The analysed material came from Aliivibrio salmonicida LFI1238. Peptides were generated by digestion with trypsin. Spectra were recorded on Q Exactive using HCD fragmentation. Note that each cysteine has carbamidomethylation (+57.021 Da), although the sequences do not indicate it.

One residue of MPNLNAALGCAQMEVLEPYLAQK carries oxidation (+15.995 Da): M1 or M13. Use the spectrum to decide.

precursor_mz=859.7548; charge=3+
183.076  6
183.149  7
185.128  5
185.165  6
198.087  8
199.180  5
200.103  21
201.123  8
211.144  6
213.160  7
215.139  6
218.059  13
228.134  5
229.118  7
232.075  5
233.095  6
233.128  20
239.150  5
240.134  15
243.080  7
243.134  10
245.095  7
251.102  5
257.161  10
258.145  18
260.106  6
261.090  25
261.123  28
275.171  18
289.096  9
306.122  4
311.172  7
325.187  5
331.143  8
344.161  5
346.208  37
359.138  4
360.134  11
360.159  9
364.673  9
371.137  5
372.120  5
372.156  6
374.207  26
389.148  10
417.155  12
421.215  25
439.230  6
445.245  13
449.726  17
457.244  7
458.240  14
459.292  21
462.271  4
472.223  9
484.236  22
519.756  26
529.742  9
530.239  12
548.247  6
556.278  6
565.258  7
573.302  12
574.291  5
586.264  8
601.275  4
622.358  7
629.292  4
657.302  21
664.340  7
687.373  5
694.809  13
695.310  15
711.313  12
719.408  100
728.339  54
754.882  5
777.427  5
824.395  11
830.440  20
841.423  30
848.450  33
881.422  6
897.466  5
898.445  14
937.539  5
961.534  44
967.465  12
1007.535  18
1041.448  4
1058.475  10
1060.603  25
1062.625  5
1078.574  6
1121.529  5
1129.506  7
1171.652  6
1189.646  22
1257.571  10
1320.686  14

Placement on M1 fits b6 at 657.302, b7 at 728.339 and b8 at 841.423; placement on M13 does not. M(ox)PNLNAALGCAQMEVLEPYLAQK, modified at M1.

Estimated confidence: 95%
Identified fragments: 185.128: internal AL | 185.165: internal VL-CO | 200.103: internal AQ | 201.123: internal EV-CO | 213.160: internal VL | 215.139: internal LE-CO | 218.059: internal GC | 228.134: internal NL | 229.118: internal EV | 232.075: internal CA | 233.095: internal ME-CO | 233.128: internal PY-CO | 243.080: internal ME-H2O | 243.134: internal LE | 245.095: b2 | 257.161: y2-H2O | 258.145: y2-NH3 | 260.106: internal QM | 261.090: internal ME | 261.123: internal PY | 275.171: y2 | 289.096: internal GCA | 325.187: internal PNL | 331.143: a3 | 346.208: y3 | 359.138: b3 | 360.134: internal CAQ | 360.159: internal MEV | 371.137: internal QME-H2O | 374.207: internal PYL | 389.148: internal QME | 417.155: internal GCAQ | 439.230: internal PNLN | 445.245: internal PYLA | 459.292: y4 | 472.223: b4 | 573.302: internal PYLAQ | 586.264: b5 | 622.358: y5 | 657.302: b6 | 664.340: b7-CH4SO | 711.313: b7-NH3 | 719.408: y6 | 728.339: b7 | 777.427: b8-CH4SO | 824.395: b8-NH3 | 830.440: y7-H2O | 841.423: b8 | 848.450: y7 | 881.422: b9-NH3 | 898.445: b9 | 961.534: y8 | 1041.448: b10-NH3 | 1058.475: b10 | 1060.603: y9 | 1129.506: b11 | 1189.646: y10 | 1257.571: b12 | 1320.686: y11